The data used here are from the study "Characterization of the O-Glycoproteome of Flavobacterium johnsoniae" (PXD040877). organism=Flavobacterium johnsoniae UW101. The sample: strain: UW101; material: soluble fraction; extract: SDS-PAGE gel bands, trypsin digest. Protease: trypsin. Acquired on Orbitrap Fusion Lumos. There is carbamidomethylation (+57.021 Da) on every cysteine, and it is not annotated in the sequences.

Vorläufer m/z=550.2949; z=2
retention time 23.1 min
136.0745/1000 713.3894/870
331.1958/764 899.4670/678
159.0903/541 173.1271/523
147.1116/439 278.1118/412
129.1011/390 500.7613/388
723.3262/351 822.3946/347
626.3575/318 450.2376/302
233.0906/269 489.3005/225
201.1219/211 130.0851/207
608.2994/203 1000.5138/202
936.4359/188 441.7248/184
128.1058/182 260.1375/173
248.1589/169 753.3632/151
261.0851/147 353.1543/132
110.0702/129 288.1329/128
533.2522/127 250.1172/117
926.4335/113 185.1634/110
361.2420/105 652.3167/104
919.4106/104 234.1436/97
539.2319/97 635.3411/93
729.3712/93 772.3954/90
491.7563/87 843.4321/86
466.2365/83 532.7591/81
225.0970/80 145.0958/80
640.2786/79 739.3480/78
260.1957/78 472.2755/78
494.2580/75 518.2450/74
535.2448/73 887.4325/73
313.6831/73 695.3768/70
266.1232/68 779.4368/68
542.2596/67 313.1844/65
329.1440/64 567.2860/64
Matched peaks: 147.1116 = y1 +K | 248.1589 = y2 +T | 361.2420 = y3 +L | 489.3005 = y4 +Q | 626.3575 = y5 +H | 313.6831 = y5++ | 713.3894 = y6 +S | 899.4670 = y7 +W | 450.2376 = y7++ | 1000.5138 = y8 +T | 500.7613 = y8++ | 201.1219 = b2 +VT | 739.3480 = b6 | 129.1011 = y1-H2O | 130.0851 = y1-NH3 | 472.2755 = y4-NH3 | 695.3768 = y6-H2O | 441.7248 = y7-NH3++ | 491.7563 = y8-H2O++ | 173.1271 = a2 | 225.0970 = int(SH) | 260.1375 = int(TW-CO) | 266.1232 = int(HQ) | 288.1329 = int(TW) | 353.1543 = int(SHQ) | 466.2365 = int(SHQL) | 539.2319 = int(WSHQ) | 110.0702 = Imm-H | 159.0903 = Imm-W
Putative IDs:
1) VTWSHQLTK [99%]
PTMs: none; Formula: C50H78N14O14; Calculated mass: 1098.5822 Da; Precursor mass error: -6.3 ppm; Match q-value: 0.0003; Protein's organism: Flavobacterium johnsoniae; Order taken from the database: none
Probable co-eluting peptide: YNVDNYPSK, 2+, precursor 550.25. Ions: 234.1436 = y2 | 278.1118 = b2 | 331.1958 = y3 | 494.2580 = y4 | 608.2994 = y5 | 723.3262 = y6 | 822.3946 = y7 | 936.4359 = y8